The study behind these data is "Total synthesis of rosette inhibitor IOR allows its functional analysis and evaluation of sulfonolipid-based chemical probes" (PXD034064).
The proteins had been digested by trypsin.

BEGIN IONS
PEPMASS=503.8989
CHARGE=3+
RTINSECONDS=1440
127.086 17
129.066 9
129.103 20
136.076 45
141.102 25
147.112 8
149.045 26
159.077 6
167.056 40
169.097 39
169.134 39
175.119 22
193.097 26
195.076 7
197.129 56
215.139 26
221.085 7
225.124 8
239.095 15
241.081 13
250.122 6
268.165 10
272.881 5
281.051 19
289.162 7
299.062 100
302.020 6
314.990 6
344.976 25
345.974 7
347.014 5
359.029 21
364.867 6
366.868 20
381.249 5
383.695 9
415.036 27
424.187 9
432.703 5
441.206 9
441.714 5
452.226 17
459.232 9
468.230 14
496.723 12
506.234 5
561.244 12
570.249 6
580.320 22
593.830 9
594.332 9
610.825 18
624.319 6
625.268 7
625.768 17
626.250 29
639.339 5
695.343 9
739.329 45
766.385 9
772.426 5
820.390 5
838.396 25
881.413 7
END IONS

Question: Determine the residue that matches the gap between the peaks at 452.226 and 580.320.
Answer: Spacing 128.094 -> lysine (K), residue mass 128.095.

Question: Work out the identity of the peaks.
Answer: y1 +R (175.119), y2 +N (289.162), y3 +Y (452.226), y4 +K (580.320), y5 +D (695.343), y6 +A (766.385), y6^2+ (383.695), y7 +D (881.413), y7^2+ (441.206), y9^2+ +EE (570.249), y7-NH3^2+ (432.703), y8-H2O^2+ (496.723), y9-H2O^2+ (561.244), y10-H2O^2+ (625.268), y10-NH3^2+ (625.768), b2-H2O (225.124), a2 (215.139), imm. Y (136.076)

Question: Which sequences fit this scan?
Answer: ELQEEDADKYNR
How sure: 99%

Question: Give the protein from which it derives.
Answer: Ribosomal protein L5 (PTSG_07253, F2UEH8, Salpingoeca rosetta), residues 237 to 248.

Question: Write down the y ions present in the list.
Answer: y1, y2, y3, y4, y5, y6, y7 and y9.

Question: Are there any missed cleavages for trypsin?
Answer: Count: 1. Location: after K9.